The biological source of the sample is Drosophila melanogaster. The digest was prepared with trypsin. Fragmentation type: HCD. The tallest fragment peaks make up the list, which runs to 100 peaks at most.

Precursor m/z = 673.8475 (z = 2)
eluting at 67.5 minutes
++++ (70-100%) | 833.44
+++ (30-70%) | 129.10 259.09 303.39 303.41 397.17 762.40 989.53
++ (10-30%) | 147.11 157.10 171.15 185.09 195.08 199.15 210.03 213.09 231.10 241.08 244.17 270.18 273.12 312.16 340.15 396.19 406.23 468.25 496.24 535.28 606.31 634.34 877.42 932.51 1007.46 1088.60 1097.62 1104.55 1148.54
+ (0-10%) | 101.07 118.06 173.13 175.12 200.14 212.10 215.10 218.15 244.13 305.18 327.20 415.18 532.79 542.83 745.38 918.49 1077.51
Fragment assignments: immonium Q 101.07; y1-H2O 129.10; y1 147.11; internal VG 157.10; a2 231.10; b2-H2O 241.08; b2 259.09; y3 305.18; internal VGVA 327.20; b3-H2O 340.15; b4-H2O 397.17; y4 406.23; b4 415.18; b5-H2O 496.24; y5 535.28; y6 634.34; y7-NH3 745.38; y7 762.40; y8 833.44; y9 932.51; y10 989.53; y11 1088.60
Best match: EEVGVAQVETGTK (confident, 99%)
Modifications: none; Calculated mass: 1345.6725 Da; Matched intensity: 58%; Bond coverage: 10 of 12; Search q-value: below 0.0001; Protein: rRNA methyltransferase 3, mitochondrial (CG14100, Q9VW14); Position in protein: 174-186; Protein's organism: Drosophila melanogaster; Neutral mass: 1345.680 Da; Stretches of unproven order: G11-T12